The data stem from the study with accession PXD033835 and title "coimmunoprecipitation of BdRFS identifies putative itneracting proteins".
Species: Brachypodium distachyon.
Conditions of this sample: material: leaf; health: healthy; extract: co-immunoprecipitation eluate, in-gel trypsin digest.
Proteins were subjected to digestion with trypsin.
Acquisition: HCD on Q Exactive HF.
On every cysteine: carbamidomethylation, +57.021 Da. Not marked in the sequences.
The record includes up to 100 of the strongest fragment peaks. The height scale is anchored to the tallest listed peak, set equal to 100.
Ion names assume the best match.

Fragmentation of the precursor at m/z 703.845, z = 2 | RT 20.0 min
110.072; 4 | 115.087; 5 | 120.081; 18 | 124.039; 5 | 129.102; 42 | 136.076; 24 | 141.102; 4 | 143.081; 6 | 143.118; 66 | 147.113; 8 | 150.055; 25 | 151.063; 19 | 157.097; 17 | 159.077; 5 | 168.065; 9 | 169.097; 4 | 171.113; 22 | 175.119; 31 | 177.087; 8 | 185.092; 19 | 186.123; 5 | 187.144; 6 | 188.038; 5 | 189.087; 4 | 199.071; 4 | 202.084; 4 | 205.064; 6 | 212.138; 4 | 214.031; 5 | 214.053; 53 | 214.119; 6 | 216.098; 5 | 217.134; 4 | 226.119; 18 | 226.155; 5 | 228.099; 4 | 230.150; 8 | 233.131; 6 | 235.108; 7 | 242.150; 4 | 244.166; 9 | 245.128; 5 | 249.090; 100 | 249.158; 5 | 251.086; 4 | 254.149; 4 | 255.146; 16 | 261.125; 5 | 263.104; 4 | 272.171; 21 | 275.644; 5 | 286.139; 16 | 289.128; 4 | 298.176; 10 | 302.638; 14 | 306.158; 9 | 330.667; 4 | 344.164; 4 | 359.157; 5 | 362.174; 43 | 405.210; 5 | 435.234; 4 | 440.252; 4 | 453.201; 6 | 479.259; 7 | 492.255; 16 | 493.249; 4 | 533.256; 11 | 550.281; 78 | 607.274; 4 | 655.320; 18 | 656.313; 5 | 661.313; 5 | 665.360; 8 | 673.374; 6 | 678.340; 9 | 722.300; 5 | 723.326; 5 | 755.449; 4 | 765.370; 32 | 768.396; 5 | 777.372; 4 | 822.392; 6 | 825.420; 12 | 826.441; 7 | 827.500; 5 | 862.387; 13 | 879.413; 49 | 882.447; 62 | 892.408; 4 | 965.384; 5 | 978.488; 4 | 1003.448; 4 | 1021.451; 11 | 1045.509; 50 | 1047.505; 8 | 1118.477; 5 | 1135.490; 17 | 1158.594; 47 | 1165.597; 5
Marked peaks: y1 +R 175.119; y2 +P 272.171; y3 +Y 435.234; y4 +G 492.255; y5 +Y 655.320; y6 +I 768.396; y7 +G 825.420; y8 +G 882.447; y9 +Y 1045.509; y10 +L 1158.594; b2 +TM(+15.99) 249.090; b3 +L 362.174; y2-NH3 255.146; b2-CH4SO 185.092; b3-CH4SO 298.176; b3-H2O 344.164; immonium Y 136.076
Interpretation: TM(+15.99)LYGGIYGYPR (secure)
Mods: oxidation on M2 | Chemical formula: C65H95N15O18S | Monoisotopic mass: 1405.6700 Da | Backbone bonds with an ion: 10 of 11 | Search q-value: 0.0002 | From protein: Fructose-1,6-bisphosphatase, chloroplastic (LOC100840857, A0A2K2DTT5) | Organism: Brachypodium distachyon | Observed mass: 1405.675 Da | Stretches of unproven order: T1-M2